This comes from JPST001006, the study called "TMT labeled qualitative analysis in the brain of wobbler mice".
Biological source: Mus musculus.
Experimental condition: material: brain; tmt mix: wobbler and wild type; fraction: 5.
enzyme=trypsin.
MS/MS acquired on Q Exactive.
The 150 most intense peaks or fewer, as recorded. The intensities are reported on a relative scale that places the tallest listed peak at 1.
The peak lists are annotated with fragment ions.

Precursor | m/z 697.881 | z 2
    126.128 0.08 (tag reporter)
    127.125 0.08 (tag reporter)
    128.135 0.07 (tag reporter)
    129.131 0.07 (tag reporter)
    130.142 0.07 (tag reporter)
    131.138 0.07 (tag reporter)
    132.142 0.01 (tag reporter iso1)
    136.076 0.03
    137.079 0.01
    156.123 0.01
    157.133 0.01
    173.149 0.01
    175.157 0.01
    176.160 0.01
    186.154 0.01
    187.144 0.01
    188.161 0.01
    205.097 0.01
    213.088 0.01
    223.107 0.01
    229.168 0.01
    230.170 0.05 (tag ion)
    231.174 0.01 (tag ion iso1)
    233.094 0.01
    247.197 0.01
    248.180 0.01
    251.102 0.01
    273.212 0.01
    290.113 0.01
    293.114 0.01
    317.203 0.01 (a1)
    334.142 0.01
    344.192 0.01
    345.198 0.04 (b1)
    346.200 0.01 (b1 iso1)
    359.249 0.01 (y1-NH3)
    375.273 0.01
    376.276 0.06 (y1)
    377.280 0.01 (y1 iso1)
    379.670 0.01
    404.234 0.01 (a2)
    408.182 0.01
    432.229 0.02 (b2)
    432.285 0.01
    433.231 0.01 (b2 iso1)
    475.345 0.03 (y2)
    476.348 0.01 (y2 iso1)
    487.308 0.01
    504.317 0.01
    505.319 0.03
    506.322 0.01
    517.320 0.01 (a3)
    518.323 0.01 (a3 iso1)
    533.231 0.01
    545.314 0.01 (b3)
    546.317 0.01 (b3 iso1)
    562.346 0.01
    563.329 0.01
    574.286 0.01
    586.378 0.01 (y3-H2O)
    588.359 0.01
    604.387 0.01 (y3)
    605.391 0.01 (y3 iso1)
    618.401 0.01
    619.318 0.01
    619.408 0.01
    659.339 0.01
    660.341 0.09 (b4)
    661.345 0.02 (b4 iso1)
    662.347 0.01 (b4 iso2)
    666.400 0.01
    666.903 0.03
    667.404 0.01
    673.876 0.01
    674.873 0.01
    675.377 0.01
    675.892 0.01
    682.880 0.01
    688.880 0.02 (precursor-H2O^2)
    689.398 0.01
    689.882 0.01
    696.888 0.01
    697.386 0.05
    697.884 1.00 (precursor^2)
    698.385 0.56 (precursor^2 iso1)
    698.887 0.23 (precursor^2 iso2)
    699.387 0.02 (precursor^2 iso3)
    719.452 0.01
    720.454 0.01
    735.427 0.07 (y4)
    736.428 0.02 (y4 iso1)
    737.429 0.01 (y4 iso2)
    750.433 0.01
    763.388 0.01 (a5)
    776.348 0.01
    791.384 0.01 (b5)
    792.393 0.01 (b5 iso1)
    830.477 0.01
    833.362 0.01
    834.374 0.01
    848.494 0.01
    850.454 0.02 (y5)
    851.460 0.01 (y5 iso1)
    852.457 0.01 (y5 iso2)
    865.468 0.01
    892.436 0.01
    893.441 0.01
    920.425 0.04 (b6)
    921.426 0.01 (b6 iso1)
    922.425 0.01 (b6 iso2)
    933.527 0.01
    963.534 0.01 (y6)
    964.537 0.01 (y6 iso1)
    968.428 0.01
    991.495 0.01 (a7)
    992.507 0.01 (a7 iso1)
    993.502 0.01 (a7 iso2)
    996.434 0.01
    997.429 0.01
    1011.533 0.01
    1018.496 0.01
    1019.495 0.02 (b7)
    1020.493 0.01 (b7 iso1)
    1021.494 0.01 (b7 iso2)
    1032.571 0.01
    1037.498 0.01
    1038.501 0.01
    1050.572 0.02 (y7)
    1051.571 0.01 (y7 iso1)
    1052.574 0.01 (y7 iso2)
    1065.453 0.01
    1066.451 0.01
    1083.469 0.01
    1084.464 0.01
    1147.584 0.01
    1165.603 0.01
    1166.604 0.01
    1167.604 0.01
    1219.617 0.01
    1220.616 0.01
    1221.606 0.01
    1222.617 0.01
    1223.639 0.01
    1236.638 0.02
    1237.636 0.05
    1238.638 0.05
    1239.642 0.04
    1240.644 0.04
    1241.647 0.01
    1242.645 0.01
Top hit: (tmt)-DSLDMEVK(tmt)
Certainty: 99%
Alternative assignments: nothing close
Calculated mass: 1393.7529 Da; Share of listed intensity explained: 82%; Protein match: Endophilin-A1 (Sh3gl2, Q62420); Measured neutral mass: 1393.747 Da